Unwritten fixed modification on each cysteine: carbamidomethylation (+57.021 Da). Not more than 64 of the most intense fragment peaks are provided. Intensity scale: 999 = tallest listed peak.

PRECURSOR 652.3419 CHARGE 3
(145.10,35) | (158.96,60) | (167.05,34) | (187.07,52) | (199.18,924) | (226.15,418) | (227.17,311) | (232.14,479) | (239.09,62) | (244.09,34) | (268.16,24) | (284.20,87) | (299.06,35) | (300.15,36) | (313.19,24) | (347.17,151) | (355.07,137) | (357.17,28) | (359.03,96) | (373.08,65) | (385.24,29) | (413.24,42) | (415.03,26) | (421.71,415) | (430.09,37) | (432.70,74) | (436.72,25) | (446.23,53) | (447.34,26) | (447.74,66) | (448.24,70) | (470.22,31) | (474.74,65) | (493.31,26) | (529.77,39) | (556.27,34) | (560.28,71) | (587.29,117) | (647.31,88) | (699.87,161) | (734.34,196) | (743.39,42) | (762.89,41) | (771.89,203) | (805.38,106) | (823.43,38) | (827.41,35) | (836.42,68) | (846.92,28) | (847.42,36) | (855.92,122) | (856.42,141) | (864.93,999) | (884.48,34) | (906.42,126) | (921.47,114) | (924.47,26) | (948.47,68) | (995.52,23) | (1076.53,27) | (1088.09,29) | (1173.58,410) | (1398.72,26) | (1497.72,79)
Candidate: LLGEGSPKPGITASSNVN(deam)GR, 0.99
Theoretical neutral mass: 1954.0120 Da | Error: -4.1 ppm | Explained intensity: 77% | From protein: E3 ubiquitin-protein ligase CBL-B (CBLB, Q13191) | Protein positions: 609-628 | Order not fixed by the main ion series: P7-K8, G10-I11, G19-R20
Peak assignments: 864.93 = y18++; 199.18 = a2; 232.14 = y2; 226.15 = PK internal; 1173.58 = y12; 227.17 = b2; 771.89 = y16++; 734.34 = y7; 699.87 = y14++; 347.17 = y3; 856.42 = y18-NH3++; 906.42 = y9; 855.92 = y18-H2O++; 587.29 = y12++; 921.47 = y19++; 805.38 = y8; 647.31 = y6; 284.20 = b3; 560.28 = y5; 836.42 = y17++; 446.23 = y4; 187.07 = GE internal; 743.39 = y15++; 413.24 = b4; 762.89 = y16-H2O++; 529.77 = y11-H2O++; 300.15 = LGE internal; 827.41 = y17-H2O++; 244.09 = GEG internal; 385.24 = a4; 357.17 = LGEG internal; 1076.53 = y11; 493.31 = PKPGI internal; 1398.72 = y14; 268.16 = PGI internal; 313.19 = SPK internal

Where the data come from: Sample from Homo sapiens. Digestion was done with trypsin. Fragmented using HCD.